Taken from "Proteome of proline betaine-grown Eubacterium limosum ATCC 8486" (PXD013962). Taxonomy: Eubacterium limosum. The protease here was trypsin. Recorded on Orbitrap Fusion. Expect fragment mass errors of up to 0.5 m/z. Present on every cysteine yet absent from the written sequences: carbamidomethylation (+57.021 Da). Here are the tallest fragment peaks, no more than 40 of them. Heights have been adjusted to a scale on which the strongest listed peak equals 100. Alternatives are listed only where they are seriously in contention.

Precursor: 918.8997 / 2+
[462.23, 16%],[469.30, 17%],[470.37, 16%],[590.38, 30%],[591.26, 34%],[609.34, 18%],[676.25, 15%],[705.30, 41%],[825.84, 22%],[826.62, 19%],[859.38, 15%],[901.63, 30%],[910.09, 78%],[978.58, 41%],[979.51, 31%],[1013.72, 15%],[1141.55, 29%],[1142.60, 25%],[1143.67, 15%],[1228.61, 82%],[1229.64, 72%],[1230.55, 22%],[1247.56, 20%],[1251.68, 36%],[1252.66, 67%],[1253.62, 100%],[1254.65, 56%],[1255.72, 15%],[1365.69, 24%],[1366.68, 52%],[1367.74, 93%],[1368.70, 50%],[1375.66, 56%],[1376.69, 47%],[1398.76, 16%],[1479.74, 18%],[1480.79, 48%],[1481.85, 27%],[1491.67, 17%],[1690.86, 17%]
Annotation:
| m/z | ion |
|---|---|
| 590.38 | y5 |
| 978.58 | y8 +CEV |
| 1141.55 | y9 +Y |
| 1228.61 | y10 +S |
| 1375.66 | y11 +F |
| 462.23 | b5 |
| 609.34 | b6 +F |
| 859.38 | b8 +SY |
| 1247.56 | b11 +CEV |
| 1690.86 | b15 |
| 591.26 | b6-H2O |
| 910.09 | prec-H2O^2 |
| 979.51 | y8 iso1 |
| 1142.60 | y9 iso1 |
| 1229.64 | y10 iso1 |
| 1376.69 | y11 iso1 |
Peptide matches:
* SSDTAFSYCEVNESIK | highly likely, 90%
Mods: only the fixed ones; Elemental formula: C77H117N19O31S; Source protein: N-acetyl-gamma-glutamyl-phosphate reductase (argC, A0AAC9W4J3); Position in protein: 187-202